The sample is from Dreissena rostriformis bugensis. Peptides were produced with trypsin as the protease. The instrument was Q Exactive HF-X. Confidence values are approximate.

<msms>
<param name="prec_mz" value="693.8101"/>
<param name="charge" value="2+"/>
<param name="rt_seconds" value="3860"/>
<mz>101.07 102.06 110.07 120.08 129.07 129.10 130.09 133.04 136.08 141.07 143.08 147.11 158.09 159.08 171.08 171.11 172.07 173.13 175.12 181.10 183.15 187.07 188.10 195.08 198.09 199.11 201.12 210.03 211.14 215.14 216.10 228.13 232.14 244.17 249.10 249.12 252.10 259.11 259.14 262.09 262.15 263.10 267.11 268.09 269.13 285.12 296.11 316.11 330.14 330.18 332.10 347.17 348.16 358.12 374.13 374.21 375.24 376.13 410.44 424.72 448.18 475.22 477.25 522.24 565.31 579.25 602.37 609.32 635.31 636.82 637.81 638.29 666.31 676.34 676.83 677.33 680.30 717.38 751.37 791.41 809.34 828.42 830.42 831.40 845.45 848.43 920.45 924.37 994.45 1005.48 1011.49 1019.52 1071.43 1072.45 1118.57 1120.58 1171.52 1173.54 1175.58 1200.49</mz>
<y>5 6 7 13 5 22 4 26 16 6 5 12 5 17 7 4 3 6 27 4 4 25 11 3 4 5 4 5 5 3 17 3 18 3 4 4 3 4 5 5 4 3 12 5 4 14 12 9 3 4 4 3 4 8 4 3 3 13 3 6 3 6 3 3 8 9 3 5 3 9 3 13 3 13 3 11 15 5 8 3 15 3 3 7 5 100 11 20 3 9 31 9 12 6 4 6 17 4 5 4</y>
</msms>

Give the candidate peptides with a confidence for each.
NTC[Carbamidomethyl]YPLYNGER
Confidence: very high

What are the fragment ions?
ion	m/z
immonium E	102.06
immonium C(cam)	133.04
immonium Y	136.08
y1-NH3	158.09
y1	175.12
a2	188.10
b2-H2O	198.09
b2	216.10
b3-H2O	358.12
int. YPL	374.21
b3	376.13
y7^2	424.72
y4	475.22
y5	638.29
y6	751.37
y7-H2O	830.42
y7-NH3	831.40
y7	848.43
y8-NH3	994.45
y8	1011.49
y9	1171.52

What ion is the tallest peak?
Ion: y7. m/z: 848.43. Corresponds to the last 7 residues (PLYNGER), charge 1+.

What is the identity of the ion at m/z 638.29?
The identity of the m/z 638.29 peak is y5: the last 5 residues (YNGER), charge 1+.

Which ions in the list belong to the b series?
b2 and b3.

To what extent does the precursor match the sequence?
Since the calculated m/z is 693.8090, the error works out to +1.6 ppm.